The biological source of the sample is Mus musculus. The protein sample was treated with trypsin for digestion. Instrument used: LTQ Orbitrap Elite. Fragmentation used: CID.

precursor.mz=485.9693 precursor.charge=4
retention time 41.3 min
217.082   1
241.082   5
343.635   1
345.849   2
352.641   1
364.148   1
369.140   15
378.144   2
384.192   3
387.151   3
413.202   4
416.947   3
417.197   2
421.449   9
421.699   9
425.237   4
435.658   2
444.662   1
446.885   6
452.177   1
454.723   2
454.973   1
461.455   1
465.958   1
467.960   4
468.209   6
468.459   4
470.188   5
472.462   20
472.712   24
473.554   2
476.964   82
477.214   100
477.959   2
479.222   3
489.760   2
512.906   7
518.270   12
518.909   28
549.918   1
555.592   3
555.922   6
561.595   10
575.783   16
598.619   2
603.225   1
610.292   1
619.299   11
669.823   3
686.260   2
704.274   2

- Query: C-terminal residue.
  Arginine, symbol R.

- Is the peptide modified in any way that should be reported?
  No, none.

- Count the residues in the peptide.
  17 amino acid residues.

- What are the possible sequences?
  EEQTDTSDGESVTHHIR (confidence 0.99)

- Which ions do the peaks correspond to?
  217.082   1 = n/a
241.082   5 = b2-H2O+
343.635   1 = n/a
345.849   2 = y9+++
352.641   1 = n/a
364.148   1 = n/a
369.140   15 = b3-H2O+
378.144   2 = n/a
384.192   3 = y10+++
387.151   3 = b3+
413.202   4 = y11+++
416.947   3 = n/a
417.197   2 = ESVT internal
421.449   9 = y15++++
421.699   9 = y15++++ iso1
425.237   4 = y7++
435.658   2 = n/a
444.662   1 = n/a
446.885   6 = y12+++
452.177   1 = n/a
454.723   2 = n/a
454.973   1 = n/a
461.455   1 = n/a
465.958   1 = n/a
467.960   4 = n/a
468.209   6 = n/a
468.459   4 = n/a
470.188   5 = b4-H2O+
472.462   20 = n/a
472.712   24 = n/a
473.554   2 = n/a
476.964   82 = n/a
477.214   100 = n/a
477.959   2 = n/a
479.222   3 = n/a
489.760   2 = y8++
512.906   7 = n/a
518.270   12 = y9++
518.909   28 = y14+++
549.918   1 = n/a
555.592   3 = n/a
555.922   6 = n/a
561.595   10 = y15+++
575.783   16 = y10++
598.619   2 = n/a
603.225   1 = b5+
610.292   1 = y11-H2O++
619.299   11 = y11++
669.823   3 = y12++
686.260   2 = b6-H2O+
704.274   2 = b6+